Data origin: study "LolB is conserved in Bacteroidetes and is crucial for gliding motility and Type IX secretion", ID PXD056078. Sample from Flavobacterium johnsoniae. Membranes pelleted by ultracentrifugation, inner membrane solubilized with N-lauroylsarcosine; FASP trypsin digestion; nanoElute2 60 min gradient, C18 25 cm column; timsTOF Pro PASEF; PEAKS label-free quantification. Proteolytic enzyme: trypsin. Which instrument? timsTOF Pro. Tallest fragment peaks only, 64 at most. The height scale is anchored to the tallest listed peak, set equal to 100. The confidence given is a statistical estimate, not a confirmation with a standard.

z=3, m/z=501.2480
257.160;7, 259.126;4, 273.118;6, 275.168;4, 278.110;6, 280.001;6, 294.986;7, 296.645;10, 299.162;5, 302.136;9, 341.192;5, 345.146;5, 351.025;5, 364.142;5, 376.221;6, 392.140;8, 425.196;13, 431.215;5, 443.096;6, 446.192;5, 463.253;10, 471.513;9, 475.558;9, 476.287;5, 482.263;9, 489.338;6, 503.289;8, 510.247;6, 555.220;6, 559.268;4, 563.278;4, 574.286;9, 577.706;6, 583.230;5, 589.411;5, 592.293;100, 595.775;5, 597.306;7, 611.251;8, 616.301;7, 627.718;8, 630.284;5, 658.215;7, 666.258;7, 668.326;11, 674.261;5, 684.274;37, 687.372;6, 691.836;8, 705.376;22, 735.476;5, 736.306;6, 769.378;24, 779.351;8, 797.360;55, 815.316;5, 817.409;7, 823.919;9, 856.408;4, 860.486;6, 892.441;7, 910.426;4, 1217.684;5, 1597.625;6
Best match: TWHSN[Deamidated]GIIESTQK (0.95)
Chemical formula: C65H100N18O23; Precursor mass error: +0.9 ppm; Matched intensity: 51%; Protein match: MORN repeat protein (Fjoh_0610, A5FMC4); Location: 104-116; Organism: Flavobacterium johnsoniae; Measured neutral mass: 1500.722 Da
Labelled peaks: 275.168 (y2 +QK) | 376.221 (y3 +T) | 463.253 (y4 +S) | 592.293 (y5 +E) | 296.645 (y5++) | 705.376 (y6 +I) | 425.196 (b3 +TWH) | 684.274 (b6 +SN[Deamidated]G) | 797.360 (b7 +I) | 910.426 (b8 +I) | 257.160 (y2-H2O) | 574.286 (y5-H2O) | 687.372 (y6-H2O) | 691.836 (y12-H2O++) | 666.258 (b6-H2O) | 779.351 (b7-H2O) | 892.441 (b8-H2O) | 431.215 (internal IEST)